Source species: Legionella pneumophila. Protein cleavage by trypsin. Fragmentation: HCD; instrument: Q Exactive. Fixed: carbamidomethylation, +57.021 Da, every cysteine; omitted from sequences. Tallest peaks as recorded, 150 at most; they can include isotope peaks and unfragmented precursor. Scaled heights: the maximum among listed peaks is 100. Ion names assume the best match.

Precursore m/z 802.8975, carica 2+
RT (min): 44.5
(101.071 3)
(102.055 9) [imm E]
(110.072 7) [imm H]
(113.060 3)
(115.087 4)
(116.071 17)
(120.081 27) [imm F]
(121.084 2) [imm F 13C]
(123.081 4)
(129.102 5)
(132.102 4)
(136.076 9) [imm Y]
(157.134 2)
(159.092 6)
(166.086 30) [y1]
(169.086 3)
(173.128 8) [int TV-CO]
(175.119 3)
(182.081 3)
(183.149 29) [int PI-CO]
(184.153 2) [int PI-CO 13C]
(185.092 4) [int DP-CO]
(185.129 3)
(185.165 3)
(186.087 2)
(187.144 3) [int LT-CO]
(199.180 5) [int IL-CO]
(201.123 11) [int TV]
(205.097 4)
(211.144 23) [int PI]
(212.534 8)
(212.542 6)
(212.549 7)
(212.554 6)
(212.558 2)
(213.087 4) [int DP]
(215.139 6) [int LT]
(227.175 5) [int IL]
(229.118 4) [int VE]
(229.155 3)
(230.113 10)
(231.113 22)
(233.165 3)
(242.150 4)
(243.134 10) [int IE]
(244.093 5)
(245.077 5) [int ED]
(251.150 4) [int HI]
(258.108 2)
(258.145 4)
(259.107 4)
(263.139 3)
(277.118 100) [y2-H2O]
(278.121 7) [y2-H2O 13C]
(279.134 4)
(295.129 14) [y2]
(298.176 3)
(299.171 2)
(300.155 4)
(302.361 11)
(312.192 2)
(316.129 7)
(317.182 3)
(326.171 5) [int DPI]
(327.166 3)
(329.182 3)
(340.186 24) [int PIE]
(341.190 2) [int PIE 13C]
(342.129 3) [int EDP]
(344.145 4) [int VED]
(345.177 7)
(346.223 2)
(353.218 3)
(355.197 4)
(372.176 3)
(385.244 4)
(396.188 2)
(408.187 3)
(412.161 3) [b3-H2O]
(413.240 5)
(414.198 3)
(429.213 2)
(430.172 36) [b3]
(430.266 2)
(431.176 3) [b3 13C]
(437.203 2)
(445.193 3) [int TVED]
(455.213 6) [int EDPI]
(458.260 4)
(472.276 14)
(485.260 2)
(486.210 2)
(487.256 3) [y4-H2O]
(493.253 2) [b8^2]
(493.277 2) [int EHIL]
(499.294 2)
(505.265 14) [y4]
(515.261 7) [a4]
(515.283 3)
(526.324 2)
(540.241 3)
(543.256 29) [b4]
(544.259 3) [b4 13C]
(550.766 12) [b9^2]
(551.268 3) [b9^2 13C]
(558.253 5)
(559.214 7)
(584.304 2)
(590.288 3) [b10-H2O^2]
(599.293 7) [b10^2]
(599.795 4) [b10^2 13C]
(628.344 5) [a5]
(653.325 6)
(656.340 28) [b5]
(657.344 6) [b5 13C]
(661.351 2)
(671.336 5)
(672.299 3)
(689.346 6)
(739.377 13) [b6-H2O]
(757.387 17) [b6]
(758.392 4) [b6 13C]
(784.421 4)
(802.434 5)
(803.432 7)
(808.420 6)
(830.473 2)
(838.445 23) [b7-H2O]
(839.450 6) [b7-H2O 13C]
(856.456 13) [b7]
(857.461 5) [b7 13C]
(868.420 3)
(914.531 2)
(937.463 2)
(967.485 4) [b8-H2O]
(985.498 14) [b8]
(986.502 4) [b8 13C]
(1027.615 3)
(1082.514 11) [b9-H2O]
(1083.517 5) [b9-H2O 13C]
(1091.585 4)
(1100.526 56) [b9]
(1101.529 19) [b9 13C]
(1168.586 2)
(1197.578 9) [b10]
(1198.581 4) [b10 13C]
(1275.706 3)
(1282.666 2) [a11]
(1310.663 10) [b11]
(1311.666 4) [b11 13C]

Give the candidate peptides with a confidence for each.
YEHILTVEDPIEF (secure, 99%)

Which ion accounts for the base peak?
m/z 277.118 is assigned as y2-H2O, that is, the last 2 residues (EF), charge 1+ after loss of water.

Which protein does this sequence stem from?
Twitching motility protein PilT (pilT_1, A0A378K9M8), residues 152 to 164; it is shared, with other genes numbering 3.

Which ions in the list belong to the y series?
y1, y2 and y4.

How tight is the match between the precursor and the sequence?
Calc. m/z 802.8958, error +2.2 ppm.